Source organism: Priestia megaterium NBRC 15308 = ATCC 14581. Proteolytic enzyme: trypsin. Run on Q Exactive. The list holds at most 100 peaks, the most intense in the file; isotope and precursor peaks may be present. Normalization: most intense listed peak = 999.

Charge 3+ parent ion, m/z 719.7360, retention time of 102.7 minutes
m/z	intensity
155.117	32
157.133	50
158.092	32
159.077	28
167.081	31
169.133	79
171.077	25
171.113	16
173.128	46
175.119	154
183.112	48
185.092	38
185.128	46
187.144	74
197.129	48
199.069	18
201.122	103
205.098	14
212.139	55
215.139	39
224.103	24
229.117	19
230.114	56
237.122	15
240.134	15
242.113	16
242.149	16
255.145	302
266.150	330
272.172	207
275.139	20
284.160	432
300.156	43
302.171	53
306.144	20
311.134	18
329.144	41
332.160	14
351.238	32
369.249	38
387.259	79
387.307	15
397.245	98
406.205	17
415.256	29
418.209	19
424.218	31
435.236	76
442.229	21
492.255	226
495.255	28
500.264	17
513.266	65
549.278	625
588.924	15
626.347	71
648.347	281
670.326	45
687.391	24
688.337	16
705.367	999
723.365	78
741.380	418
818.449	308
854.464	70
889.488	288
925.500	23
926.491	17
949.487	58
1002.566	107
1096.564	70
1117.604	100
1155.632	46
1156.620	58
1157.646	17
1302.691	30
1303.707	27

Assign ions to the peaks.
157.133 = internal LA-CO; 158.092 = y1-NH3; 167.081 = internal PS-H2O; 171.113 = internal LG; 173.128 = a2; 175.119 = y1; 183.112 = b2-H2O; 185.092 = internal PS; 185.128 = internal LA; 187.144 = internal TI-CO; 197.129 = internal TI-H2O; 201.122 = b2; 215.139 = internal TI; 224.103 = internal PSG-H2O; 229.117 = internal LD; 242.113 = internal PSG; 242.149 = internal ALG; 255.145 = y2-NH3; 272.172 = y2; 275.139 = y5(2+); 284.160 = b3-H2O; 300.156 = internal ALD; 302.171 = b3; 329.144 = internal PSGS; 387.259 = a4; 397.245 = b4-H2O; 415.256 = b4; 418.209 = y3-NH3; 435.236 = y3; 442.229 = internal PSGSL; 492.255 = y4; 513.266 = internal PSGSLA; 549.278 = y5; 648.347 = y6; 688.337 = y7-NH3; 705.367 = y7; 818.449 = y8; 889.488 = y9; 1002.566 = y10; 1117.604 = y11; 1155.632 = b12

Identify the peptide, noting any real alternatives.
ISTIPSGSLALDIALGVGGYPR [99%]
Likely co-fragmented peptide: TGALFFDINWVR, charge 2, m/z 719.88; its peaks: 159.077 = b2; 230.114 = b3; 687.391 = y5; 949.487 = y7; 1096.564 = y8